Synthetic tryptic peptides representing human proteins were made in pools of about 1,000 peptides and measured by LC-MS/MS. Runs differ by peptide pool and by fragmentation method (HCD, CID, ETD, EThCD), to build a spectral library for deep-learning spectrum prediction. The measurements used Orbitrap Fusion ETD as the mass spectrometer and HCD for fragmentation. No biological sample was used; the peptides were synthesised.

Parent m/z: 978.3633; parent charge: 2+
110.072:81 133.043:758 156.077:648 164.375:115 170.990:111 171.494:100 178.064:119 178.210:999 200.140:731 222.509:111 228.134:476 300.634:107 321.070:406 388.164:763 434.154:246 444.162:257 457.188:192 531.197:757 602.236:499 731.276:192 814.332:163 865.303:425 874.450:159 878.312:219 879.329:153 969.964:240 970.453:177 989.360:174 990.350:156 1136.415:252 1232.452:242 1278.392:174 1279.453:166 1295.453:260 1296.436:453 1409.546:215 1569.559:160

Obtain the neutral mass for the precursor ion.
The expression (m/z − 1.00728) × 2 evaluates to 1954.712 Da.

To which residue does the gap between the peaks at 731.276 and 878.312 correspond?
Gap: 147.036 | Match: methionine (M) with oxidation | Residue mass: 147.035

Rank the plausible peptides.
NLC(+57.02)C(+57.02)LC(+57.02)EQM(+15.99)EASC(+57.02)QH (0.99)

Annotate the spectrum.
Imm-H at 110.07, Imm-C(cam) at 133.04, y1+ at 156.08, a2+ at 200.14, b2+ at 228.13, int(C(+57.02)C(+57.02)) at 321.07, b3+ at 388.16, int(LC(+57.02)C(+57.02)) at 434.15, y3+ at 444.16, y4+ at 531.20, y5+ at 602.24, y6+ at 731.28, y7+ at 878.31, y7+ iso1 at 879.33, y10+ at 1295.45

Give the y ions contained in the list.
y1, y3, y4, y5, y6, y7 and y10.

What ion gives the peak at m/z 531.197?
Ion y4+ is the peak at m/z 531.197: the last 4 residues (SCQH), charge 1+.